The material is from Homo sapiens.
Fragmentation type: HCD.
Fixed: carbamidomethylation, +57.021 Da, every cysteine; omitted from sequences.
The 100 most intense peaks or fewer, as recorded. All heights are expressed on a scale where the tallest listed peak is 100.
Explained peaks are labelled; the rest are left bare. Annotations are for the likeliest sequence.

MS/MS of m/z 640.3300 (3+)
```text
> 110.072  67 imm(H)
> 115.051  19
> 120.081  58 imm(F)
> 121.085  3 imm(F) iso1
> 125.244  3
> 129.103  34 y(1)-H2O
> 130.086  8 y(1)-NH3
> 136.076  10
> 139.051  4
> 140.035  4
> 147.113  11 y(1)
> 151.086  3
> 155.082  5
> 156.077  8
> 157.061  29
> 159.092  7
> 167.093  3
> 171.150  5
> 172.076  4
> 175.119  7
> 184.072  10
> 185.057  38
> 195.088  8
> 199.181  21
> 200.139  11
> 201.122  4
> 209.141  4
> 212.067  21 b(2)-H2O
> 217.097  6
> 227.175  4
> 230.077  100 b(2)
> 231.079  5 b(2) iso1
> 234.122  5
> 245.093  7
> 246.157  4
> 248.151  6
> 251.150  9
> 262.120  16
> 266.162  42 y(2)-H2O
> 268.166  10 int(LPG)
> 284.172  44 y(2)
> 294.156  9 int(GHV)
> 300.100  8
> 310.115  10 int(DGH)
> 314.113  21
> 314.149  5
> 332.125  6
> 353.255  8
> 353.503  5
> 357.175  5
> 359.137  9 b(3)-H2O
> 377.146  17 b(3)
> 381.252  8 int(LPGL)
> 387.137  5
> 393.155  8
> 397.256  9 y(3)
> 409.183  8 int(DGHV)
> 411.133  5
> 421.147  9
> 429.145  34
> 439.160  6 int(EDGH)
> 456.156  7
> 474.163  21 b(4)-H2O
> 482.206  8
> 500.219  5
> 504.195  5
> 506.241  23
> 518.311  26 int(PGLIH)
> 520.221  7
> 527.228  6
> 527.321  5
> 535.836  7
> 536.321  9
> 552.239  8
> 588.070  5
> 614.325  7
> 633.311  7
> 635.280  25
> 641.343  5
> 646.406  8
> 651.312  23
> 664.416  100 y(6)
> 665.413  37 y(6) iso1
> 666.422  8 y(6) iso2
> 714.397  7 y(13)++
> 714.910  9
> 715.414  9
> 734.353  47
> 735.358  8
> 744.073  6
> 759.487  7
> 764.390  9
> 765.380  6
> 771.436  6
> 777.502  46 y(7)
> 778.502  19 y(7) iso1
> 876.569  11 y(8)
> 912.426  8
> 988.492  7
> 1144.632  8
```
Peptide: DNFN(deam)IEDGHVLPGLIHK
Confidence: 0.55
Other contenders: DNFNIEDGHVLPGLIHK as its M+1 isotope (confidence 0.40)
The 1 Da shift has two readings: isotope or deamidation.
Source protein: GDP-L-fucose synthase (GFUS, Q13630) | Observed mass: 1917.968 Da